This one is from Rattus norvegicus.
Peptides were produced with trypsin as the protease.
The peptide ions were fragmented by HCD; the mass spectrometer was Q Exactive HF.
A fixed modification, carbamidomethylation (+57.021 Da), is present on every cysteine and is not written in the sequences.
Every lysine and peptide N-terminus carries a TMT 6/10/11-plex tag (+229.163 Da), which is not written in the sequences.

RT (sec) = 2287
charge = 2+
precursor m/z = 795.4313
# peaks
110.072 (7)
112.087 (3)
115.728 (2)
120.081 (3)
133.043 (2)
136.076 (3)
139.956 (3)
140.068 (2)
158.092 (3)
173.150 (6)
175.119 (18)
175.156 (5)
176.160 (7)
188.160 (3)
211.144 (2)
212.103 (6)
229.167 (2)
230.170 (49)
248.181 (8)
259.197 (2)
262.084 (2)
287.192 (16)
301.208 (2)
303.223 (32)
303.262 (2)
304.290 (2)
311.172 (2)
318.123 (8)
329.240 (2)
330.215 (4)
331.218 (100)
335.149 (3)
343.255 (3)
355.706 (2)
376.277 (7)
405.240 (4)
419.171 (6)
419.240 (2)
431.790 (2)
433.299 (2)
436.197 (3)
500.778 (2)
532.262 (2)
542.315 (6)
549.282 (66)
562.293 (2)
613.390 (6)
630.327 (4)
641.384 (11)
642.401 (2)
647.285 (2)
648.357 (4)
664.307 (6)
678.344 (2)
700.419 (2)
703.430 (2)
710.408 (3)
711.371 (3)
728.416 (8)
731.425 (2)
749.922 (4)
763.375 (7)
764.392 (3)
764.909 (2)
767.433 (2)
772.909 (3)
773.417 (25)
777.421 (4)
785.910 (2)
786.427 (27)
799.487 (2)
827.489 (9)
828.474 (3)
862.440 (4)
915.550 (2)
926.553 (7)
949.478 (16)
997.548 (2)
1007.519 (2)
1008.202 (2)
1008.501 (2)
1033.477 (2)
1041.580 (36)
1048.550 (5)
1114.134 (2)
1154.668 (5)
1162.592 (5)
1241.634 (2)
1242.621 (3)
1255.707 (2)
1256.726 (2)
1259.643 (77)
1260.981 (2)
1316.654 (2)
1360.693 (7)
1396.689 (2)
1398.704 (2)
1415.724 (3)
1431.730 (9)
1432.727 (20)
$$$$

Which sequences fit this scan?
TPNVSVVDLTCR (confidence 99%)

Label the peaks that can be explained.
[(112.087, "imm R-17"), (133.043, "imm C(cam)"), (158.092, "y1-17"), (175.119, "y1"), (212.103, "internal PN"), (230.170, "intact tag"), (262.084, "internal TC"), (303.223, "a1"), (311.172, "internal PNV"), (318.123, "y2-17"), (331.218, "b1"), (335.149, "y2"), (419.171, "y3-17"), (436.197, "y3"), (532.262, "y4-17"), (542.315, "b3"), (549.282, "y4"), (613.390, "a4"), (630.327, "y11^2"), (641.384, "b4"), (647.285, "y5-17"), (664.307, "y5"), (700.419, "a5"), (710.408, "b5-18"), (728.416, "b5"), (763.375, "y6"), (786.427, "precursor-18^2"), (799.487, "a6"), (827.489, "b6"), (862.440, "y7"), (926.553, "b7"), (949.478, "y8"), (1041.580, "b8"), (1048.550, "y9"), (1154.668, "b9"), (1162.592, "y10"), (1241.634, "y11-18"), (1242.621, "y11-17"), (1255.707, "b10"), (1259.643, "y11"), (1398.704, "b11-17"), (1415.724, "b11")]

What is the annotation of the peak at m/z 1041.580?
The peak at m/z 1041.580 is b8: the first 8 residues (TPNVSVVD), charge 1+.

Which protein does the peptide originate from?
Glyceraldehyde-3-phosphate dehydrogenase, testis-specific (Gapdhs, Q9ESV6), residues 333 to 344 (other genes whose proteins hold it: 8).